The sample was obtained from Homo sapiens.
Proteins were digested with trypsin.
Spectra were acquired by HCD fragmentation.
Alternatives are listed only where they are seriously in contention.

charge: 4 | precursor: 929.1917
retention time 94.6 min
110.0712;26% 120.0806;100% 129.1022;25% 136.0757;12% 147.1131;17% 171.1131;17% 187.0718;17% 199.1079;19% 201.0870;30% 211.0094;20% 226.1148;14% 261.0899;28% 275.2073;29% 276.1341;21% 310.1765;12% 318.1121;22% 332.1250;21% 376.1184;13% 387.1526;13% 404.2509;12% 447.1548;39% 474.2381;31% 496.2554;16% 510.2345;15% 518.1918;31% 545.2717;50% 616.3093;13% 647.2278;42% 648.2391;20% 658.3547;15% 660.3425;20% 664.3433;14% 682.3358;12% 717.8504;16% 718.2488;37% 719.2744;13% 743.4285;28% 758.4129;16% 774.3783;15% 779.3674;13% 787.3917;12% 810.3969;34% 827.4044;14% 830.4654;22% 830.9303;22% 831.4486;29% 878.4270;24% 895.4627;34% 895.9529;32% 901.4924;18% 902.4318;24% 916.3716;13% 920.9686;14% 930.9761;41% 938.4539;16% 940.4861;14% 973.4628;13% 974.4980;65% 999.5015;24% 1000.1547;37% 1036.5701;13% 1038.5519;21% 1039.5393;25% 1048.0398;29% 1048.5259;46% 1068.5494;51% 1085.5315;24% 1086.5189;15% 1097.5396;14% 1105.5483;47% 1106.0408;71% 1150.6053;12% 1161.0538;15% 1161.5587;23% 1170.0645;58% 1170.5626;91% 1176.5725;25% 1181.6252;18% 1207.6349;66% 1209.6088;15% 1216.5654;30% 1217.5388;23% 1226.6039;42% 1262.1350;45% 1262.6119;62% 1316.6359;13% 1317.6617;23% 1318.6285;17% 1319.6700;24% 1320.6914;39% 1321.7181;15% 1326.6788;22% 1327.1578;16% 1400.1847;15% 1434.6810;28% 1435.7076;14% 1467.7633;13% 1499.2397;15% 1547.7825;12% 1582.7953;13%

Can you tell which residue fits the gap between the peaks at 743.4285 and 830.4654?
Observed difference: 87.0369. Matching residue: serine (S). Residue mass: 87.0320.

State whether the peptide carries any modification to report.
Modifications to report: none.

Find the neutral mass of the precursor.
Result 3712.738 Da; calc: (m/z − 1.00728) × 4.

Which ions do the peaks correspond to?
110.0712 [imm. H], 120.0806 [imm. F], 129.1022 [y1-H2O], 147.1131 [y1], 187.0718 [b2], 275.2073 [y2], 318.1121 [b3], 332.1250 [internal-MEA], 376.1184 [internal-DME], 404.2509 [y3], 447.1548 [b4], 474.2381 [internal-PTFQ], 518.1918 [b5], 545.2717 [internal-PTFQA], 647.2278 [b6], 658.3547 [internal-PTFQAL], 660.3425 [y12^2], 717.8504 [y13^2], 743.4285 [y6], 830.4654 [y7], 830.9303 [y15^2], 895.4627 [y16^2], 901.4924 [y8], 916.3716 [b9], 930.9761 [y17^2], 974.4980 [y18^2], 999.5015 [y27^3], 1038.5519 [y9], 1048.0398 [y19^2], 1105.5483 [y20^2], 1106.0408 [y20^2 13C], 1161.0538 [y21-H2O^2], 1161.5587 [y21-NH3^2], 1170.0645 [y21^2], 1170.5626 [y21^2 13C], 1176.5725 [y32^3], 1226.6039 [y22^2], 1262.1350 [y23^2], 1317.6617 [y24-NH3^2], 1319.6700 [y12], 1434.6810 [y13], 1547.7825 [y14]

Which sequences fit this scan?
* ADMEAEAPTFQALEDFSAELIDSGHHASPEIEKK: firm, 99%
Likely also present: YITGDQLGALYQDFVR [z=2] - 664.3433 [y5], 827.4044 [y6], 940.4861 [y7], 1068.5494 [y9], 1181.6252 [y10], 1582.7953 [y14]